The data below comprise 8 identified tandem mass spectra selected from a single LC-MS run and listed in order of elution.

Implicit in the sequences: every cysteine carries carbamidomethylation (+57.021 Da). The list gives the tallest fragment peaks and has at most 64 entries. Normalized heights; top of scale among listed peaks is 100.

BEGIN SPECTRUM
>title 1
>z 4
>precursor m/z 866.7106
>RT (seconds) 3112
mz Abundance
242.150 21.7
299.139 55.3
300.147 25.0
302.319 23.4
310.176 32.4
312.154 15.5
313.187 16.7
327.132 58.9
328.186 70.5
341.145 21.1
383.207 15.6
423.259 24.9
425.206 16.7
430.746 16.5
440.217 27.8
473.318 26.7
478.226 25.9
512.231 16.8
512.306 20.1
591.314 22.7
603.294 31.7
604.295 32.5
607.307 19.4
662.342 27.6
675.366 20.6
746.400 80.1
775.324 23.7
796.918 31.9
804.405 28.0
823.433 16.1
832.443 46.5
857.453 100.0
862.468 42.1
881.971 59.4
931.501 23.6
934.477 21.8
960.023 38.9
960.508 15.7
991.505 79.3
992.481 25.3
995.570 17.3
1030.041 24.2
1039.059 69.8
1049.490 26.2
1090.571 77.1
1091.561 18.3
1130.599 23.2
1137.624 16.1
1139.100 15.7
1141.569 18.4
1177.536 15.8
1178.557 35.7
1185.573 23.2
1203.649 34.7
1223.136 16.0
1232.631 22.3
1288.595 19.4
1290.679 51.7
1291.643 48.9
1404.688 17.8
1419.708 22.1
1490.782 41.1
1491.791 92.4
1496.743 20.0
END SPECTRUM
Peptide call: EVVIAYEPVWSIGTGVVATPEQAEEVHVGLRK at M+1 - 90%
Monoisotopic mass: 3461.8195 Da; Intensity explained: 39%
Peak assignments: {"y13": 1491.791, "y13(2+)": 746.400, "b3": 328.186, "y20(2+)": 1039.059, "y16(2+)": 881.971, "y15(2+)": 832.443, "y18(2+)": 960.023, "b3-H2O": 310.176, "y14(2+)": 796.918, "b7": 804.405, "y4": 473.318, "b4-H2O": 423.259, "y20-H2O(2+)": 1030.041, "y17(2+)": 931.501, "y22-NH3(2+)": 1130.599, "b6": 675.366, "b5": 512.306, "y8(3+)": 313.187, "y15-H2O(2+)": 823.433, "y10": 1137.624, "y23-H2O(2+)": 1223.136, "y22(2+)": 1139.100, "int(PVW)": 383.207}

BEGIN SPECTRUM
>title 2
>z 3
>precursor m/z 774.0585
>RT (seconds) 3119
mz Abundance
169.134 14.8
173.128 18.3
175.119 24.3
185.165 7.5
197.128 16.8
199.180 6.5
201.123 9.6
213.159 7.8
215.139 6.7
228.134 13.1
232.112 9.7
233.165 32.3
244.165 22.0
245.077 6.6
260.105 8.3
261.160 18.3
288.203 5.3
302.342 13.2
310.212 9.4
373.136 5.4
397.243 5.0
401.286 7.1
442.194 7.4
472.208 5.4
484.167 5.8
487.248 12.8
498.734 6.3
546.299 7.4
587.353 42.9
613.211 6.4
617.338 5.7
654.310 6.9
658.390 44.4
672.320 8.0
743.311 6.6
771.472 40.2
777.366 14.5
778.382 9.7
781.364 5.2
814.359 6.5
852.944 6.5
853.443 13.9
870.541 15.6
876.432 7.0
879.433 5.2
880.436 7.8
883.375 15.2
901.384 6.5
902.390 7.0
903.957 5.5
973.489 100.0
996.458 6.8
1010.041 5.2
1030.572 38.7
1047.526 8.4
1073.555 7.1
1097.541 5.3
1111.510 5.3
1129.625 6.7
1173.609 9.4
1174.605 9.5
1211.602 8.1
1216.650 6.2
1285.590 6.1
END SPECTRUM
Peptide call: VQDETVGDGTTSVCVLAGEILR at M+1 - 99%
Monoisotopic mass: 2318.1424 Da; Intensity explained: 35%; Protein match: CCT-beta (QR46_4796, A0A132NMI2)
Peak assignments: {"y6": 658.390, "y5": 587.353, "y7": 771.472, "y9": 1030.572, "y1": 175.119, "y8": 870.541, "b9-H2O": 883.375, "b2": 228.134, "b6": 672.320, "y3": 401.286, "b9 iso1": 902.390, "b6-H2O": 654.310, "b9": 901.384, "int(QDE)": 373.136, "b4": 472.208, "y2": 288.203}

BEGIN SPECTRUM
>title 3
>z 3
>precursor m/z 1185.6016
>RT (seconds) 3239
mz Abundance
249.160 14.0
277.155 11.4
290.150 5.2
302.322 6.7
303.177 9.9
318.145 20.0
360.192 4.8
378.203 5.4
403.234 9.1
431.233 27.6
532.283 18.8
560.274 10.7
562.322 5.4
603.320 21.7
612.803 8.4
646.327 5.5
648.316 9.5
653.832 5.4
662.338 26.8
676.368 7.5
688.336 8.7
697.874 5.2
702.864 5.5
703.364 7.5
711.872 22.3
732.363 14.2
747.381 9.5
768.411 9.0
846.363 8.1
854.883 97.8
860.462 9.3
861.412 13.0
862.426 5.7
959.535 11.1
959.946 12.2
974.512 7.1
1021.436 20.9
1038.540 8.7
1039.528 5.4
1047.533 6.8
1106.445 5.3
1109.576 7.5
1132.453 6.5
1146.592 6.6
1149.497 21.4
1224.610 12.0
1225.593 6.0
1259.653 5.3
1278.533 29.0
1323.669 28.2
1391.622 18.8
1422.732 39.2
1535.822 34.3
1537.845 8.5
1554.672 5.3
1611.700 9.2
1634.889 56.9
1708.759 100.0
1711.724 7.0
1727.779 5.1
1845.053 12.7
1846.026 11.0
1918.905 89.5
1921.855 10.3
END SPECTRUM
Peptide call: YLTALNPHQADVVLVPIPGYLEQCEEATQQR at M+2 - 99%
Monoisotopic mass: 3551.7719 Da; Intensity explained: 83%
Peak assignments: {"y14": 1708.759, "y14(2+)": 854.883, "y16": 1918.905, "b15": 1634.889, "b13": 1422.732, "b14": 1535.822, "y10": 1278.533, "b12": 1323.669, "y3": 431.233, "b12(2+)": 662.338, "b13(2+)": 711.872, "y5": 603.320, "y9": 1149.497, "y8": 1021.436, "int(PGY)": 318.145, "y4": 532.283, "y11": 1391.622, "y6": 732.363, "a2": 249.160, "y7": 861.412, "y16(2+)": 959.946, "b11": 1224.610, "b2": 277.155, "int(PGYLE)": 560.274, "y2": 303.177, "y13": 1611.700, "b14(2+)": 768.411, "b9": 1038.540, "b11(2+)": 612.803, "y14-NH3(2+)": 846.363, "b10": 1109.576, "b6": 676.368, "b13-NH3(2+)": 703.364, "y9-NH3": 1132.453, "b13-H2O(2+)": 702.864, "b3": 378.203, "b12-NH3(2+)": 653.832, "b5": 562.322, "y12": 1554.672, "b3-H2O": 360.192}

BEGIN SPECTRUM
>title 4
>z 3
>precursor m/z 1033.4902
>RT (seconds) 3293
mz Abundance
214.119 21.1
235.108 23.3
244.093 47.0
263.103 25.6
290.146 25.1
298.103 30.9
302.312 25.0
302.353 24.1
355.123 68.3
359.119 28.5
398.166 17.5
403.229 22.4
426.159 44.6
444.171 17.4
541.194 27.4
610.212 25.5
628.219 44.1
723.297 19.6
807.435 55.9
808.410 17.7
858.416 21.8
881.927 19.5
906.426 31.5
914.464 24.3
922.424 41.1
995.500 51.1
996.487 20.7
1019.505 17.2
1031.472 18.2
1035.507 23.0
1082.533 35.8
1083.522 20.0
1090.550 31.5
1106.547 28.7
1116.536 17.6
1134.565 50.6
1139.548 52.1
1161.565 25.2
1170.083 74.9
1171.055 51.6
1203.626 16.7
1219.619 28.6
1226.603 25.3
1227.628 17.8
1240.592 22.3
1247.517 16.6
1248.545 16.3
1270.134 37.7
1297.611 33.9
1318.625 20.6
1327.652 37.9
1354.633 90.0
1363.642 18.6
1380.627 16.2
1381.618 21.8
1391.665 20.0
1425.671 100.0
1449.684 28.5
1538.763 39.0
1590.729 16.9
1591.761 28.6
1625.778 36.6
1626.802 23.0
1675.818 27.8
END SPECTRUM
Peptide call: EADGADSLAGFSLTHSIAGGTGSGMGSFLLDR at M+1 - 99%
Monoisotopic mass: 3096.4458 Da; Intensity explained: 60%; Protein match: Tubulin gamma chain (QR46_0781, A0A132NZW1)
Peak assignments: {"y15": 1425.671, "y14": 1354.633, "y24(2+)": 1170.083, "b4-H2O": 355.123, "y7": 807.435, "y11": 1139.548, "y9": 995.500, "y23(2+)": 1134.565, "int(ADG)": 244.093, "b5-H2O": 426.159, "b7-H2O": 628.219, "y16": 1538.763, "y27(2+)": 1327.652, "y26(2+)": 1270.134, "y17": 1625.778, "y10": 1082.533, "y13": 1297.611, "b3-H2O": 298.103, "int(DGAD)": 359.119, "b6-H2O": 541.194, "y25(2+)": 1226.603, "y24-NH3(2+)": 1161.565, "y2": 290.146, "int(FS)": 235.108, "y3": 403.229, "y12": 1240.592, "y27-H2O(2+)": 1318.625, "y29(2+)": 1391.665, "y18(2+)": 881.927, "b5": 444.171}

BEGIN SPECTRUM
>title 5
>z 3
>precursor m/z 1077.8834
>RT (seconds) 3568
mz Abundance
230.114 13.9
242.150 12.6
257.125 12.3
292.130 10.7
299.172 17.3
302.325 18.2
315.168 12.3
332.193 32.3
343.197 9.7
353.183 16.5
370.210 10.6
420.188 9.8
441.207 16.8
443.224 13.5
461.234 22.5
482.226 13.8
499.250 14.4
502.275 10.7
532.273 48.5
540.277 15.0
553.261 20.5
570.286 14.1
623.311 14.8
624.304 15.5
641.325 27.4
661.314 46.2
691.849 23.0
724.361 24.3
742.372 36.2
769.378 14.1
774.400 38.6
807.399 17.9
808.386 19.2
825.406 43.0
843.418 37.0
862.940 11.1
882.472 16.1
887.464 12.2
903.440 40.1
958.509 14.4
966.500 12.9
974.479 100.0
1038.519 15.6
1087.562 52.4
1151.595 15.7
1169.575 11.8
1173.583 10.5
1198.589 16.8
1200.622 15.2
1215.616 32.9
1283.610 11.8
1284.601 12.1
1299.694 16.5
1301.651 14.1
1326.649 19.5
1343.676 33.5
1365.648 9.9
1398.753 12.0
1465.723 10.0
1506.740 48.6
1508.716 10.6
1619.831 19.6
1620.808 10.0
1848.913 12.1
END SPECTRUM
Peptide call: QGLAEAATTPSAANVTQLYQQIAELEAENAK at M+1 - 99%
Monoisotopic mass: 3229.6103 Da; Intensity explained: 77%
Peak assignments: {"y9": 974.479, "y10": 1087.562, "y13": 1506.740, "y5": 532.273, "y6": 661.314, "b9-H2O": 825.406, "y8": 903.440, "y7": 774.400, "b9": 843.418, "b8": 742.372, "y12": 1343.676, "y11": 1215.616, "y3": 332.193, "b7": 641.325, "b8-H2O": 724.361, "y4": 461.234, "b6-NH3": 553.261, "y14": 1619.831, "y12-NH3": 1326.649, "b3": 299.172, "y11-NH3": 1198.589, "int(PSAAN)": 441.207, "b4-NH3": 353.183, "b7-NH3": 624.304, "int(PSAANV)": 540.277, "b7-H2O": 623.311, "b5": 499.250, "b6": 570.286, "int(TQ)": 230.114, "b5-NH3": 482.226, "y4-H2O": 443.224, "int(QL)": 242.150, "int(QQ)": 257.125, "y3-NH3": 315.168, "y16": 1848.913, "b13": 1169.575, "b14": 1283.610, "int(YQ)": 292.130, "b4": 370.210, "b16-H2O": 1465.723, "b15-NH3": 1365.648, "int(YQQ)": 420.188, "int(TQL)": 343.197}

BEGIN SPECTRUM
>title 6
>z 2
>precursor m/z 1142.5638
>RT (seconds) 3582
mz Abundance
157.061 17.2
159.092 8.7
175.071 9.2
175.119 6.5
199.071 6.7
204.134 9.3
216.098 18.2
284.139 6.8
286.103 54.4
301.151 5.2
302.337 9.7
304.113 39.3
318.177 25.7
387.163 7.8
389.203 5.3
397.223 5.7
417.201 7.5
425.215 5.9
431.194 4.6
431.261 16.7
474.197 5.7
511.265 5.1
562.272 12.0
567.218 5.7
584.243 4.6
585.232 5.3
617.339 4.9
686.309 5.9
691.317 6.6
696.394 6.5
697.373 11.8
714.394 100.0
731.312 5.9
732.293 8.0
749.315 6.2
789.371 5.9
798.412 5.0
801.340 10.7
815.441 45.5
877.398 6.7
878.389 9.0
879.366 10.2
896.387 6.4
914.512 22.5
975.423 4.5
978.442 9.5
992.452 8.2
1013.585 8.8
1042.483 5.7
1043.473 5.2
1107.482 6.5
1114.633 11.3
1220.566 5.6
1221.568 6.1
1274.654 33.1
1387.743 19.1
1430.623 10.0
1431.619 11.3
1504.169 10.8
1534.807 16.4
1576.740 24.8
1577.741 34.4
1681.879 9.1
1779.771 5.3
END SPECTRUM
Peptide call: NTNGSQFFICTVVTPWLNGK at M+1 - 99%
Monoisotopic mass: 2282.1154 Da; Intensity explained: 57%; Protein match: Peptidyl-prolyl cis-trans isomerase (QR46_2731, A0A132NT56)
Peak assignments: {"y6": 714.394, "y7": 815.441, "y11": 1274.654, "y3": 318.177, "y8": 914.512, "y12": 1387.743, "b2": 216.098, "y4": 431.261, "y13": 1534.807, "y6-NH3": 697.373, "y10": 1114.633, "b8-NH3": 879.366, "y2": 204.134, "y14": 1681.879, "b8-H2O": 878.389, "y9": 1013.585, "Imm-W": 159.092, "b9-NH3": 992.452, "b7-NH3": 732.293, "b4": 387.163, "int(PW)": 284.139, "b2-NH3": 199.071, "b8": 896.387, "b7": 749.315, "b7-H2O": 731.312, "int(PWL)": 397.223, "b5": 474.197, "b6-NH3": 585.232, "y3-NH3": 301.151, "int(PWLN)": 511.265, "y7-NH3": 798.412, "y5": 617.339, "b6-H2O": 584.243}

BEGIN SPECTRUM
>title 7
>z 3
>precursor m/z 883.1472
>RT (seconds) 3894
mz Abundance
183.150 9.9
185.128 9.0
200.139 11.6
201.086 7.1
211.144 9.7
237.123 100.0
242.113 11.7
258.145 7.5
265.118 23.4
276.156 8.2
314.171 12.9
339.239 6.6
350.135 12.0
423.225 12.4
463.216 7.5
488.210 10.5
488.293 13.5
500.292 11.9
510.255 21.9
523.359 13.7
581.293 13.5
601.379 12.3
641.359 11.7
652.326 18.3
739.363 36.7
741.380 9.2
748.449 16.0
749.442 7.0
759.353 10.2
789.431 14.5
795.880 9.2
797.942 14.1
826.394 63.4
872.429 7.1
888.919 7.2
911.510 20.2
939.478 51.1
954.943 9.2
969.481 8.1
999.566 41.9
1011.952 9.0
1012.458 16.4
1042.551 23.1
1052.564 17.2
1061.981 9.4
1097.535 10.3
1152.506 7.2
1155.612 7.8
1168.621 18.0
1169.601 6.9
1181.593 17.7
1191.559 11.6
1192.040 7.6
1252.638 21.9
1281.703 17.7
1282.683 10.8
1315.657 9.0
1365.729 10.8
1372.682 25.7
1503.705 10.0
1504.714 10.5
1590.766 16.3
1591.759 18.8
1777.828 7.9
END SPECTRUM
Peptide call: LAKPLPSSESSAILAELISSAASFEK at M+1 - 99%
Monoisotopic mass: 2645.4164 Da; Intensity explained: 41%
Peak assignments: {"y8": 826.394, "y9": 939.478, "y7": 739.363, "y4": 510.255, "y12": 1252.638, "y6": 652.326, "b12": 1168.621, "b13": 1281.703, "y11": 1181.593, "y10": 1052.564, "b16-NH3(2+)": 789.431, "b16(2+)": 797.942, "b5": 523.359, "y5": 581.293, "int(LAE)": 314.171, "y3": 423.225, "b13(2+)": 641.359, "y13": 1365.729, "b2": 185.128, "y2": 276.156, "y2-H2O": 258.145, "int(KPL)": 339.239}

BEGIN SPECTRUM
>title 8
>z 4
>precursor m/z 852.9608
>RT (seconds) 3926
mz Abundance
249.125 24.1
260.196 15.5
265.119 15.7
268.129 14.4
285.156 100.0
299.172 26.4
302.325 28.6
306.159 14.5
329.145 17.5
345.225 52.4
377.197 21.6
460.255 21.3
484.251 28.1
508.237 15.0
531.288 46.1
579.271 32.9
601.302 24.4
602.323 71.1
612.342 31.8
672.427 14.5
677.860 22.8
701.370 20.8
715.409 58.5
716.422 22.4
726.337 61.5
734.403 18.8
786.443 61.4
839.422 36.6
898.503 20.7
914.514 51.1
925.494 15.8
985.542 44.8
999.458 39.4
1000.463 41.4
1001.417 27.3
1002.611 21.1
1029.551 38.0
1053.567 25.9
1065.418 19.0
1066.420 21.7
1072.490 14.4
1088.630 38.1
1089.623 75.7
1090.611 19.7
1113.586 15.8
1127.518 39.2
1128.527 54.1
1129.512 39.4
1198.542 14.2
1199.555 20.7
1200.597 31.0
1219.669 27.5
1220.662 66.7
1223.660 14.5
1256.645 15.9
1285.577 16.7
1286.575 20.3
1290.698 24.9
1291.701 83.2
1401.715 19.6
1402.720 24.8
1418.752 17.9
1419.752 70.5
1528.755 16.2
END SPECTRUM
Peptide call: KLIQDQQAQIGMLVAQLGAAESQAQALAADGLR at M+2 - 90%
Monoisotopic mass: 3405.8038 Da; Intensity explained: 30%
Peak assignments: {"y6": 602.323, "y8": 786.443, "y7": 715.409, "y3": 345.225, "y9": 914.514, "y5": 531.288, "y10": 985.542, "b11(2+)": 612.342, "int(QIG)": 299.172, "b9": 1053.567, "b12(2+)": 677.860, "y4": 460.255, "b13(2+)": 734.403, "int(GAAE)": 329.145, "y16": 1528.755, "b8": 925.494, "y11": 1113.586, "b11": 1223.660}

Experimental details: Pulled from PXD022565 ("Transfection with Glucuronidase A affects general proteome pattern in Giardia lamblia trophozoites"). The analysed material came from Giardia duodenalis assemblage B. Sample conditions: strain: WBC6; material: trophozoites; genotype: wild type (untransfected); medium: modified TYI-S-33. enzyme=trypsin. For these measurements the instrument was Q Exactive HF and fragmentation was done by HCD.